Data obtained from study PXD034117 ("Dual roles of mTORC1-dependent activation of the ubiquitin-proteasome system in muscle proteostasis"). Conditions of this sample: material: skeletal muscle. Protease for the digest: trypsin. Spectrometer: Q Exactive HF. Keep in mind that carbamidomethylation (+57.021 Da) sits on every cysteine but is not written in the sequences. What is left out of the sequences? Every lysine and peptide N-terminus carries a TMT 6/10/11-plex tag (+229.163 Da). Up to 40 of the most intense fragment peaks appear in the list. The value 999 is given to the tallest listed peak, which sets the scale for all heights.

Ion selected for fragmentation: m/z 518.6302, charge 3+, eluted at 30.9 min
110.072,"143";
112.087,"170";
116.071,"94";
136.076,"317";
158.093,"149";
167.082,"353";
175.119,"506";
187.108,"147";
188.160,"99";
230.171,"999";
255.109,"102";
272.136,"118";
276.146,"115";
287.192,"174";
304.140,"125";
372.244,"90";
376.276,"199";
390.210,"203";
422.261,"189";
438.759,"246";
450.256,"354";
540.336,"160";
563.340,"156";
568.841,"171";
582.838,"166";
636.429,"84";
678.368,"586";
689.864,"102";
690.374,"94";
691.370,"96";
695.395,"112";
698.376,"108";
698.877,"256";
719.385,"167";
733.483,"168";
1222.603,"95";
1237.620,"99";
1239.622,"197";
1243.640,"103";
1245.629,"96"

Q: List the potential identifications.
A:
  GYLDKETNR (confidence 99%)

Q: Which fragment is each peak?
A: [(175.119, "y1"), (390.210, "y3"), (438.759, "y5^2"), (287.192, "b1"), (450.256, "b2"), (563.340, "b3"), (678.368, "b4"), (582.838, "b6^2"), (158.093, "y1-17"), (272.136, "y2-17"), (422.261, "a2"), (112.087, "Imm-R-17"), (136.076, "Imm-Y"), (230.171, "intact tag")]